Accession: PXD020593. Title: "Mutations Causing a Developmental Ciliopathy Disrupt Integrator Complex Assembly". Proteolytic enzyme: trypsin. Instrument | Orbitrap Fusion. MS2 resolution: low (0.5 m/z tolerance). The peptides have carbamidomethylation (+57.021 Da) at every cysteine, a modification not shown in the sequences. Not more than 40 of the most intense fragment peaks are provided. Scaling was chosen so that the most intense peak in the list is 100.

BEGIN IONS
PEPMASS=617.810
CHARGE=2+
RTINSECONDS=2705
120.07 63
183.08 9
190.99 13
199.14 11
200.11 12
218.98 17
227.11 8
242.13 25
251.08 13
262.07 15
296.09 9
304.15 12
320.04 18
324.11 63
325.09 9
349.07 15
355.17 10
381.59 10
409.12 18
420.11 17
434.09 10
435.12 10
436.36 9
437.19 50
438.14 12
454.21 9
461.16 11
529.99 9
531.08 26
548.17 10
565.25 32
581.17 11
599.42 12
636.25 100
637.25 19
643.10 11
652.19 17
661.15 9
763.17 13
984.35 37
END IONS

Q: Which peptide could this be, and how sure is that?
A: [Gln->pyro-Glu]-QVLLQAFNSMT (prob. 0.99)

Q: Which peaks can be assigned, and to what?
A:
mz,ion
183.08,a2
251.08,y2
296.09,a3
320.04,y3-H2O
324.11,b3
409.12,a4
420.11,b4-NH3
434.09,y4-H2O
435.12,y4-NH3
437.19,b4
438.14,b4 isotope
548.17,b5-NH3
565.25,b5
581.17,y5-H2O
636.25,b6
637.25,b6 isotope
652.19,y6-H2O
984.35,b9

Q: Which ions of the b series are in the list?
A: b3, b4, b5, b6 and b9.

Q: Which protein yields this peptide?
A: RNA-binding protein 42 (Dmel\CG2931, Q9VND7, Drosophila melanogaster), residues 292 to 302.

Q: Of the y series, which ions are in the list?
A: y2.